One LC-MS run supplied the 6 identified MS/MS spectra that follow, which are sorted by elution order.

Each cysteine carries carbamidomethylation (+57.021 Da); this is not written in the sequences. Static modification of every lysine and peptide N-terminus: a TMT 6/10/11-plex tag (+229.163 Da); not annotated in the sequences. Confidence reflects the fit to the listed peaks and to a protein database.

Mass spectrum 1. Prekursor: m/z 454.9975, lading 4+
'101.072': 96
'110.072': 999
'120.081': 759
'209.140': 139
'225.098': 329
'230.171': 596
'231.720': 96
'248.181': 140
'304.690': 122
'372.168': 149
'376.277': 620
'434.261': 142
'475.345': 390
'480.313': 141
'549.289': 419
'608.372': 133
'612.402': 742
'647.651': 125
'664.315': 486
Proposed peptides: {"FGDDAFSHVHVK": "99%"}
Assignments: Imm-H (110.072), Imm-F (120.081), internal SH (225.098), intact tag (230.171), internal FSH (372.168), y1+ (376.277), b2+ (434.261), y2+ (475.345), b3+ (549.289), y3+ (612.402), b4+ (664.315)

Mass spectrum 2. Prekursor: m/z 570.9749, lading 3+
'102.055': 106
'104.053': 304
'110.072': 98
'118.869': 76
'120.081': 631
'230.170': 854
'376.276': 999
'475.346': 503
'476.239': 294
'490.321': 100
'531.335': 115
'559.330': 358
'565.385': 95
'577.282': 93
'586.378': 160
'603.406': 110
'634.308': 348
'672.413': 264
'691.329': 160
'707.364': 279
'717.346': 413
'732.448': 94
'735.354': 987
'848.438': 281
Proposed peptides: {"MDTGTIMEQVK": "99%"}
Assignments: Imm-E (102.055), Imm-M (104.053), intact tag (230.170), y1+ (376.276), y2+ (475.346), b2+ (476.239), b3+ (577.282), y3-NH3+ (586.378), y3+ (603.406), b4+ (634.308), a5+ (707.364), b5-H2O+ (717.346), y4+ (732.448), b5+ (735.354), b6+ (848.438)

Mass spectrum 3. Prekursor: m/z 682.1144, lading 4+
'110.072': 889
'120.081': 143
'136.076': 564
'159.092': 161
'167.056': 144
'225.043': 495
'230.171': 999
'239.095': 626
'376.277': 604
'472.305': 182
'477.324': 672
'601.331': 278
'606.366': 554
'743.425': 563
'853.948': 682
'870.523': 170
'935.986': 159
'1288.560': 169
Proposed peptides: {"GVEAKPGMSFEDYIHETK": "90%"}
Assignments: Imm-H (110.072), Imm-F (120.081), Imm-Y (136.076), intact tag (230.171), y1+ (376.277), b5++ (472.305), y2+ (477.324), y3+ (606.366), y4+ (743.425), b12++ (853.948)

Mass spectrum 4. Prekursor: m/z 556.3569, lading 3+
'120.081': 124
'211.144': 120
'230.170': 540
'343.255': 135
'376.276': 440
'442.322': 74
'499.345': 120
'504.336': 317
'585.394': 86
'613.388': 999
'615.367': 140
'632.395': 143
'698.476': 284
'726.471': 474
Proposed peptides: {"LVGNIPLVQQK": "99%"}
Assignments: internal IP (211.144), intact tag (230.170), b1+ (343.255), y1+ (376.276), b2+ (442.322), b3+ (499.345), y2+ (504.336), a4+ (585.394), b4+ (613.388), y3-NH3+ (615.367), y3+ (632.395), a5+ (698.476), b5+ (726.471)

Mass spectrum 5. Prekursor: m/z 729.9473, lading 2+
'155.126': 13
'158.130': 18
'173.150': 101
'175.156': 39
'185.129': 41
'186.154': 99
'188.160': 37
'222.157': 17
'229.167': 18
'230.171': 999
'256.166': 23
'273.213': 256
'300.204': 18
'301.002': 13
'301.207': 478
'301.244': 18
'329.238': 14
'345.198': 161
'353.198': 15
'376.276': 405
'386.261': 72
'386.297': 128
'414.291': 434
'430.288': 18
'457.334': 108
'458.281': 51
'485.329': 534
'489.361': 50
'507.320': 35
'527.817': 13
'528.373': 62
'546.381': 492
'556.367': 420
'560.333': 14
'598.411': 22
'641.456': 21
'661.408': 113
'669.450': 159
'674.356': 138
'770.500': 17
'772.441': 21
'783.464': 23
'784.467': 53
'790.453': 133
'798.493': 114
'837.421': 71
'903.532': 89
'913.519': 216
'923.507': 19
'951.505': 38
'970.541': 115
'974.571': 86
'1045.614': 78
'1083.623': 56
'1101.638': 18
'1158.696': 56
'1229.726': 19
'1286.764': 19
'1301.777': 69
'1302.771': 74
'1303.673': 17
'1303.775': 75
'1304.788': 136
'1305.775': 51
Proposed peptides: {"ALAALEDGLK": "99%"}
Assignments: internal LA (185.129), intact tag (230.171), internal LAA (256.166), a1+ (273.213), b1+ (301.207), y1+ (376.276), a2+ (386.297), b2+ (414.291), a3+ (457.334), b3+ (485.329), y2+ (489.361), y3-H2O+ (528.373), y3+ (546.381), b4+ (556.367), a5+ (641.456), y4+ (661.408), b5+ (669.450), a6+ (770.500), y5-H2O+ (772.441), y5+ (790.453), b6+ (798.493), y6+ (903.532), b7+ (913.519), b8+ (970.541), y7+ (974.571), y8+ (1045.614), b9+ (1083.623), y9+ (1158.696)

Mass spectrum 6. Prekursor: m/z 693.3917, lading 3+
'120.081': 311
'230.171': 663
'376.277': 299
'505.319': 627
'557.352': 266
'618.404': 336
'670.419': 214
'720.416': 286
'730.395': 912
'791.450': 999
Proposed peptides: {"VLDYAIEADQLIEK": "90%"}
Assignments: intact tag (230.171), y1+ (376.277), y2+ (505.319), b3+ (557.352), y3+ (618.404), b4+ (720.416), b5+ (791.450)

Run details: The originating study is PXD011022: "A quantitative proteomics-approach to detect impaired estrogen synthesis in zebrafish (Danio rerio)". This sample is of Danio rerio origin. Experimental condition: material: liver; time: 21 days exposure. The protease here was trypsin. Note that the instrument was Q Exactive.